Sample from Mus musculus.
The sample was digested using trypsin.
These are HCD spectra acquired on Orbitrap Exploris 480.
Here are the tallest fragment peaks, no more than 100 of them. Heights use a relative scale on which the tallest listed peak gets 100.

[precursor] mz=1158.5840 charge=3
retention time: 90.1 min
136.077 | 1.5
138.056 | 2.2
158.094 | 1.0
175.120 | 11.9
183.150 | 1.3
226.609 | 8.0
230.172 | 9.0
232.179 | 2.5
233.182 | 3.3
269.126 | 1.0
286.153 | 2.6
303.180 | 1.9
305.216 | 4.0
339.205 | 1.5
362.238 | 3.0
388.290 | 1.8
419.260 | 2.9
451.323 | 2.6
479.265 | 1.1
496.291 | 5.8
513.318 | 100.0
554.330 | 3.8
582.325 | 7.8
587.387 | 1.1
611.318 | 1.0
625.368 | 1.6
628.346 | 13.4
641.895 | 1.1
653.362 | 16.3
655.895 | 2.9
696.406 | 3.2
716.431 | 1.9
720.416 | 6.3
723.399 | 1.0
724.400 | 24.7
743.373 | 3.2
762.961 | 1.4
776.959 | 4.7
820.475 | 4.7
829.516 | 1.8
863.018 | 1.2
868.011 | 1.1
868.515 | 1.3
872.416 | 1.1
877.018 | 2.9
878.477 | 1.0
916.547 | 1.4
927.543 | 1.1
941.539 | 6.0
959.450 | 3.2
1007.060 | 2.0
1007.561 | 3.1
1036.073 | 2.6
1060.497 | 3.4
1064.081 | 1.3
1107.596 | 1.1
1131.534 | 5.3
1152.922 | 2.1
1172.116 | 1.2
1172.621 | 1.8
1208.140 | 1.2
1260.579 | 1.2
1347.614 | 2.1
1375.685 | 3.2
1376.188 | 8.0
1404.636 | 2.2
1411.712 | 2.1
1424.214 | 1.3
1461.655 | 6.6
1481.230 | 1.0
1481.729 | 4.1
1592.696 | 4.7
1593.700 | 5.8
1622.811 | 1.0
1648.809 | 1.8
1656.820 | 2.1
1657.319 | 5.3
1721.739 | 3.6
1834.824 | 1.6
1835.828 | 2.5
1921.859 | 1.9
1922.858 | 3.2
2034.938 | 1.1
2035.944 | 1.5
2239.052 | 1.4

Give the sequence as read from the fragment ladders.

The precursor ion (m/z 1158.5840, charge 3+) has a neutral mass of 3472.730 Da.

Start at 19.018 (water plus a proton) and follow the y series from the C-terminus:
y1 175.120: +156.102 = R
y2 303.180: +128.060 = Q
y4 513.318: +210.138 = maybe L/I + P; order not shown
y5 628.346: +115.028 = D
y6 743.373: +115.027 = D
y7 872.416: +129.043 = E
y8 959.450: +87.034 = S
y9 1060.497: +101.047 = T
y10 1131.534: +71.037 = A
y11 1260.579: +129.045 = E
y12 1347.614: +87.035 = S
y13 1404.636: +57.022 = G
y14 1461.655: +57.019 = G
y15 1592.696: +131.041 = M
y16 1721.739: +129.043 = E
y17 1834.824: +113.085 = L/I
y18 1921.859: +87.035 = S
y19 2034.938: +113.079 = L/I
Final y -> MH+: 1438.80 = an unread stretch

Here is the b series, read from the N-terminus and starting from a proton (1.007):
b1 362.238: +361.231 = G with the terminal +304.21
b2 419.260: +57.022 = G
b3 582.325: +163.065 = Y
b4 653.362: +71.037 = A
b5 724.400: +71.038 = A
b7 878.477: +154.077 = maybe G + P; order not shown

b 878.477 plus y 2034.938 differs from the neutral mass plus two protons by 561.33 = maybe E + K(+304.21); order not shown

Partial sequence: [+304.2071]-GGYAA[154.077][561.33]LSLEMGGSEATSEDD[210.138]QR. Any L could be I.

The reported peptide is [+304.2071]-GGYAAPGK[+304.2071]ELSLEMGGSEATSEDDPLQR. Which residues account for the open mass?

- PG: calculated 154.074, observed 154.077
- K[+304.2071]E: calculated 561.345, observed 561.33
- PL: calculated 210.137, observed 210.138
The whole peptide comes to 3472.728 Da, against 3472.730 measured.

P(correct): 0.90
Marked peaks: imm(Y) at 136.077; y1-NH3+ at 158.094; y1+ at 175.120; y2-NH3+ at 286.153; y2+ at 303.180; intact tag at 305.216; internal-PLQ at 339.205; b1+ at 362.238; b2+ at 419.260; y4-NH3+ at 496.291; y4+ at 513.318; a3+ at 554.330; b3+ at 582.325; internal-PGK[+304.2071] at 587.387; y5-NH3+ at 611.318; a4+ at 625.368; y5+ at 628.346; b4+ at 653.362; b8++ at 655.895; a5+ at 696.406; internal-PGK[+304.2071]E at 716.431; b9++ at 720.416; b5+ at 724.400; y6+ at 743.373; b10++ at 776.959; b11++ at 820.475; internal-PGK[+304.2071]EL at 829.516; b12-H2O++ at 868.011; b12-H2O++ M+1 at 868.515; y7+ at 872.416; b12++ at 877.018; b7+ at 878.477; internal-PGK[+304.2071]ELS at 916.547; b13++ at 941.539; y8+ at 959.450; b14++ at 1007.060; b14++ M+1 at 1007.561; y9+ at 1060.497; b16++ at 1064.081; b17++ at 1107.596; y10+ at 1131.534; precursor-NH3+++ at 1152.922; b18++ at 1172.116; b18++ M+1 at 1172.621; y11+ at 1260.579; y12+ at 1347.614; y23++ at 1375.685; y23++ M+1 at 1376.188; y13+ at 1404.636; y14+ at 1461.655; b24++ at 1481.230; y15+ at 1592.696; y15+ M+1 at 1593.700; y16+ at 1721.739; y17+ at 1834.824; y17+ M+1 at 1835.828; y18+ at 1921.859; y18+ M+1 at 1922.858; y19+ at 2034.938; y19+ M+1 at 2035.944